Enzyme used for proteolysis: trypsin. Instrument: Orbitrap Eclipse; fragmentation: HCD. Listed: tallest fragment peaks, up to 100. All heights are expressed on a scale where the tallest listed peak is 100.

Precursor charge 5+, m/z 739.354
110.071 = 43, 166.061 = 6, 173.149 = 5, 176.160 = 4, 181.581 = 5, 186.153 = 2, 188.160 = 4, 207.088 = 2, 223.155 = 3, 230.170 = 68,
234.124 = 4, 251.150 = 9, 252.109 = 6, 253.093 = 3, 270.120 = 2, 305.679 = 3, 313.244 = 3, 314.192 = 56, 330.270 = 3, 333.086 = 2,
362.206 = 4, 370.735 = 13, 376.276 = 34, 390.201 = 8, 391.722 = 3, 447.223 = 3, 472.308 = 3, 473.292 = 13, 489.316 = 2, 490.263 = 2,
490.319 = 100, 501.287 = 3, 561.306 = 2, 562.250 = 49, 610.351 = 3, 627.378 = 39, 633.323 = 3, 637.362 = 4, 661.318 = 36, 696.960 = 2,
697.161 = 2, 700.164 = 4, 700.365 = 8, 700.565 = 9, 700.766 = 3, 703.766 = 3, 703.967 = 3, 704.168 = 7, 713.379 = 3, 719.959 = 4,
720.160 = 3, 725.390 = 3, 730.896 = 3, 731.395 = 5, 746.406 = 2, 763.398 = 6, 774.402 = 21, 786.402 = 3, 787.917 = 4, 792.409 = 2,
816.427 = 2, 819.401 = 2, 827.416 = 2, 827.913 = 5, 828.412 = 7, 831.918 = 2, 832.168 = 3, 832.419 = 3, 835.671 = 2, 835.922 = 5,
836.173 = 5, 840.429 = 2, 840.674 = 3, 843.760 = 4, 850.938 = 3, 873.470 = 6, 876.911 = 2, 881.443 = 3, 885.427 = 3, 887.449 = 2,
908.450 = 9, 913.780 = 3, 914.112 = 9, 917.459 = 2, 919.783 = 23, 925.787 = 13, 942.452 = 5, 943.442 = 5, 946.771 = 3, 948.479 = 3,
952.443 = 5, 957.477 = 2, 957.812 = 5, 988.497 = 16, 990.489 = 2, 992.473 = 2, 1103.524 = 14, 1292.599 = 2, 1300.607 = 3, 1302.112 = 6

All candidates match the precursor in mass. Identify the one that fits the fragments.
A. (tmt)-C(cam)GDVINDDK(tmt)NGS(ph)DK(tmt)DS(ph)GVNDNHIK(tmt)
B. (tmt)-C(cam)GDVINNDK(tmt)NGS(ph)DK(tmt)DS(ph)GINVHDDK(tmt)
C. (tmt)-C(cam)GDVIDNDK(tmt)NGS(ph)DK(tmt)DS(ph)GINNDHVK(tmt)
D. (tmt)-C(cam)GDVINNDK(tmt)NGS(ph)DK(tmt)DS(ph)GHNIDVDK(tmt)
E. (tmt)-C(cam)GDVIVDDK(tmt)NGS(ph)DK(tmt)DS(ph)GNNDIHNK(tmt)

Answer: E ((tmt)-C(cam)GDVIVDDK(tmt)NGS(ph)DK(tmt)DS(ph)GNNDIHNK(tmt)).

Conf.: 99%
Assignments:
- 376.276: y1
- 490.319: y2
- 627.378: y3
- 314.192: y3++
- 370.735: y4++
- 390.201: b1
- 447.223: b2
- 562.250: b3
- 661.318: b4
- 774.402: b5
- 873.470: b6
- 988.497: b7
- 1103.524: b8
- 730.896: b9++
- 787.917: b10++
- 816.427: b11++
- 472.308: y2-H2O
- 473.292: y2-NH3
- 610.351: y3-NH3
- 305.679: y3-NH3++
- 881.443: y11-H2O++
- 850.938: b12-H3PO4++
- 908.450: b13-H3PO4++
- 362.206: a1
- 633.323: a4
- 746.406: a5
- 223.155: int. IH-CO
- 251.150: int. IH
- 252.109: int. HN
- 110.071: imm. H
- 230.170: tag ion
- 731.395: b9++ isotope